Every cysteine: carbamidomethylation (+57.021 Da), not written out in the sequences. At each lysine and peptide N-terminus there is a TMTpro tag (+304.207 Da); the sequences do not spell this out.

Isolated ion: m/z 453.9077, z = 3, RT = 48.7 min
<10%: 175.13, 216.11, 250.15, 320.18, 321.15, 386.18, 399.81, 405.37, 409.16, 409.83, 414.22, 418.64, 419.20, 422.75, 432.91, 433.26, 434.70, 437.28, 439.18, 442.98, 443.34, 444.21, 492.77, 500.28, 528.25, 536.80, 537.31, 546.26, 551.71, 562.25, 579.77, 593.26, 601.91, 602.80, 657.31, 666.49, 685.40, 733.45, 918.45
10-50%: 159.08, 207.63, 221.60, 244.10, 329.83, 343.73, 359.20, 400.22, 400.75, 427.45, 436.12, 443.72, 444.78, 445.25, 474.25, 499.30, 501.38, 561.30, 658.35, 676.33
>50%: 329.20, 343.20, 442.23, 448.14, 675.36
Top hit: HGWNSDALR (secure, 99%)
Mods: only the fixed ones; Elemental formula: C53[13C]7H91N17[15N]2O17; Calculated mass: 1358.7016 Da; Backbone bonds with an ion: 8 of 8; From protein: Glycosyl hydrolases family 39 N-terminal catalytic domain-containing protein (KY5_1601c, A0A291Q4J9); Position in protein: 4-12; Protein's organism: Streptomyces formicae; Order not shown by the fragments: none
Annotation: 175.13 is y1, 359.20 is y3, 474.25 is y4, 561.30 is y5, 675.36 is y6, 918.45 is y8, 442.23 is b1, 221.60 is b1^2, 499.30 is b2, 250.15 is b2^2, 685.40 is b3, 343.20 is b3^2, 400.22 is b4^2, 443.72 is b5^2, 501.38 is b6^2, 536.80 is b7^2, 593.26 is b8^2, 658.35 is y6-NH3, 329.20 is y6-H2O^2, 414.22 is a1, 448.14 is precursor-H2O^3, 159.08 is immonium W, 500.28 is b2 13C, 562.25 is y5 13C, 676.33 is y6 13C

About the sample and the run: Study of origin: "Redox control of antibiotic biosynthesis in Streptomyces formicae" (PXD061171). This sample is of Streptomyces formicae origin. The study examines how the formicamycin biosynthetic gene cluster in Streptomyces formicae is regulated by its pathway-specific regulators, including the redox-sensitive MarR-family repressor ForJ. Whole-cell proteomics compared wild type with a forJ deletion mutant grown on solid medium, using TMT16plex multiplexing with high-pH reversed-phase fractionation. Experimental condition: material: whole-cell biomass; medium: SFM agar; time: 5 days growth. Enzyme used for proteolysis: trypsin. The peptide ions were fragmented by CID; the mass spectrometer was Orbitrap Eclipse. Fragments were measured at unit resolution, so match them within 0.5 m/z.